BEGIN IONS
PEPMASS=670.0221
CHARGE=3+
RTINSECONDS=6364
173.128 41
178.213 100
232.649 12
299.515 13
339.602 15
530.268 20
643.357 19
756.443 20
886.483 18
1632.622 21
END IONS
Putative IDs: {"SIFDFSALK(+114.04)ELLSGPNR": "weak"}
Measured neutral mass: 2007.044 Da
What each peak is:
530.268	y5
643.357	y6
756.443	y7
173.128	a2

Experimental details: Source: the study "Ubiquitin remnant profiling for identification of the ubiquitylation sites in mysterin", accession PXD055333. Sample origin: Homo sapiens. The sample: strain: HEK293T; material: cells; genotype: mysterin RING finger mutant (H4014N) overexpression; extract: K-ε-GG ubiquitin remnant peptide enrichment. Digestion of the proteins employed trypsin. For these measurements the instrument was Orbitrap Fusion Lumos and fragmentation was done by HCD.